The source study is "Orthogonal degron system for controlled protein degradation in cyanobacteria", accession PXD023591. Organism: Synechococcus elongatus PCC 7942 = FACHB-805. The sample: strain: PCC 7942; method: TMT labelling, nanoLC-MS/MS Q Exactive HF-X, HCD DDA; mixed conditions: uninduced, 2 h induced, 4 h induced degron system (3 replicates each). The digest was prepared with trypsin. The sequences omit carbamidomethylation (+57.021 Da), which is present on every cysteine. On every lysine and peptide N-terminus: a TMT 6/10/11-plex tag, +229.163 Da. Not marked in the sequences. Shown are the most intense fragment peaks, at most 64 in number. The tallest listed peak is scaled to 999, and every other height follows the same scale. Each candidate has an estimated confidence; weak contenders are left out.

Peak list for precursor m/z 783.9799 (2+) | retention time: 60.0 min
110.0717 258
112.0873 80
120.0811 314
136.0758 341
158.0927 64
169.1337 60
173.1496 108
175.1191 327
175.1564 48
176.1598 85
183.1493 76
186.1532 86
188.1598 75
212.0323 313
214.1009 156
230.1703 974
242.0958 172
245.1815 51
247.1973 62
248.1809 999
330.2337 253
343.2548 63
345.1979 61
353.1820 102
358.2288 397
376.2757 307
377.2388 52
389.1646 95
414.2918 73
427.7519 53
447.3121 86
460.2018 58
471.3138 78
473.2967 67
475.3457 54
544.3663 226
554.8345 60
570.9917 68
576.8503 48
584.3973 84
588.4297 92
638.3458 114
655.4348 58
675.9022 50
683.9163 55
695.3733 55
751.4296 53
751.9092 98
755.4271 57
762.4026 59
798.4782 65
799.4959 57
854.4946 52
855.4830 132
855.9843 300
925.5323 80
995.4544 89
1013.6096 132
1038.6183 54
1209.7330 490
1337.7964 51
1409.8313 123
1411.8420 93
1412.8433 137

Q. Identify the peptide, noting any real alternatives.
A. QPVGSGVAIILQR - 0.99

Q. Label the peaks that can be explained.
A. imm(R-17) at 112.09, y1-17 at 158.09, y1 at 175.12, whole tag at 230.17, a1 at 330.23, b1 at 358.23, b6 at 755.43, b7 at 854.49, b8 at 925.53, y10 at 1013.61, b9 at 1038.62, y12 at 1209.73

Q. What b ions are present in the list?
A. b1, b6, b7, b8 and b9.